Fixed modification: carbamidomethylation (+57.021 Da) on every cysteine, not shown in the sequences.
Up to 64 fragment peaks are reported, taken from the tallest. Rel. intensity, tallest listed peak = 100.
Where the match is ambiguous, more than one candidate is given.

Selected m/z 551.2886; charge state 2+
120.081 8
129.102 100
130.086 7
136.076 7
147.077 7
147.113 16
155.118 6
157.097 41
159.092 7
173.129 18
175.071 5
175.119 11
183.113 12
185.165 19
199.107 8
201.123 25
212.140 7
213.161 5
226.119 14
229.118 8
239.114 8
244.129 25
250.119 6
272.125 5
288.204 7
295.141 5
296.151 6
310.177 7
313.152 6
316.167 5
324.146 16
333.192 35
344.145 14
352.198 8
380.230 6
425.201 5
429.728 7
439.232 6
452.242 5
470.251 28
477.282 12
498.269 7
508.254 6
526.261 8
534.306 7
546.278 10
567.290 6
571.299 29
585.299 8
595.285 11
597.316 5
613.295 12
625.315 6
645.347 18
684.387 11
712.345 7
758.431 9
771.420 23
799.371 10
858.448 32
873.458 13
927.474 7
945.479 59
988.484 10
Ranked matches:
* (carb)-LSSSLTHWK (99%)
Modifications: carbamylation on the N-terminus; Precursor mass error: +1.1 ppm; Matched intensity: 66%; Backbone bonds with an ion: 8 of 8; Protein's organism: Homo sapiens; Residues the ladder does not order: none
Ions assigned: y1 = 147.113, y2 = 333.192, y3 = 470.251, y4 = 571.299, y5 = 684.387, y6 = 771.420, y7 = 858.448, y7^2 = 429.728, y8 = 945.479, b1 = 157.097, b2 = 244.129, y1-NH3 = 130.086, y2-NH3 = 316.167, y3-H2O = 452.242, y8-H2O = 927.474, b2-H2O = 226.119, b3-H2O = 313.152, a1 = 129.102, int(SS-CO) = 147.077, int(SL-CO) = 173.129, int(SS) = 175.071, int(SL-H2O) = 183.113, int(SL) = 201.123, int(TH) = 239.114, int(HW-CO) = 296.151, int(HW) = 324.146, int(LTH) = 352.198, int(SLTH) = 439.232, immonium W = 159.092

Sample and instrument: Sample species: Homo sapiens. Recorded for this sample: clinical group: histologically normal; time: adult; material: monocytes; extract: basic reversed-phase peptide fractionation; method: basic reversed-phase fractionation, LTQ Orbitrap Elite; fraction: 24. How were the ions fragmented? By HCD.